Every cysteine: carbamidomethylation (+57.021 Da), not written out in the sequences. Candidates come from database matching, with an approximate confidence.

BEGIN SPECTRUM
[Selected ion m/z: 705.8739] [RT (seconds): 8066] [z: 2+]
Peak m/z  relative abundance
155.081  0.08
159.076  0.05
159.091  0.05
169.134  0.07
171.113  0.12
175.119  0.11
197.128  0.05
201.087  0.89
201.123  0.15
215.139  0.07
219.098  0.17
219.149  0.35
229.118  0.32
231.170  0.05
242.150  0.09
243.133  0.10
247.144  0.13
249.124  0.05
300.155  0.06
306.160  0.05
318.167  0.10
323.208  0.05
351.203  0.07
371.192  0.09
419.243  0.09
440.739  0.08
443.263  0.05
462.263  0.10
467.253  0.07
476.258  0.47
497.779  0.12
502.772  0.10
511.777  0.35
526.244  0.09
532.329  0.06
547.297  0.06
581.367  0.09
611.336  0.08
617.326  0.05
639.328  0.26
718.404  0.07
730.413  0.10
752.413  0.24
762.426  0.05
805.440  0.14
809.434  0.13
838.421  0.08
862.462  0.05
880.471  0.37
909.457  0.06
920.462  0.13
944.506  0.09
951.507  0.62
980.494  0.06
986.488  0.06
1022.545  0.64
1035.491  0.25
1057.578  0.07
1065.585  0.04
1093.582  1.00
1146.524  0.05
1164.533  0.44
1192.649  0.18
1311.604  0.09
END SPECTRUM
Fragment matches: 171.11 (int. IG) | 201.09 (y2-H2O) | 201.12 (int. VE-CO) | 219.10 (y2) | 229.12 (int. VE) | 242.15 (int. LGA) | 300.16 (y3-H2O) | 318.17 (y3) | 371.19 (y4-H2O) | 440.74 (b9++) | 467.25 (b10-H2O++) | 476.26 (b10++) | 502.77 (b11-H2O++) | 511.78 (b11++) | 526.24 (b5) | 547.30 (b12++) | 611.34 (a6) | 639.33 (b6) | 752.41 (b7) | 809.43 (b8) | 862.46 (b9-H2O) | 880.47 (b9) | 951.51 (b10) | 1022.55 (b11) | 1065.59 (a12) | 1093.58 (b12) | 1192.65 (b13)
Best match: SMIGHLLGAAAAVEA (fair); else SMIHGLLGAAAAVEA (speculative); else SIMGHLLGAAAAVEA (speculative)
These differ by one swap of neighbours.
Measured neutral mass: 1409.733 Da

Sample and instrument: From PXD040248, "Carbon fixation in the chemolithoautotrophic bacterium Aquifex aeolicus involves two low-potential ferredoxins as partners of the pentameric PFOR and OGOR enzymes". In terms of species, the sample is from Aquifex aeolicus. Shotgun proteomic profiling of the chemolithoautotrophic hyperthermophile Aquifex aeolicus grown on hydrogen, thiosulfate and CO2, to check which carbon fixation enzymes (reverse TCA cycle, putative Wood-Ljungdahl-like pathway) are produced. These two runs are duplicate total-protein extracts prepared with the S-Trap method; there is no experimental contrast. Conditions of this sample: strain: VF5; material: cells; medium: SME mineral medium with thiosulfate under H2/CO2; time: late exponential phase; extract: total protein extract (5% SDS), S-Trap digestion. Proteins were digested with trypsin. The peptide ions were fragmented by HCD; the mass spectrometer was Q Exactive.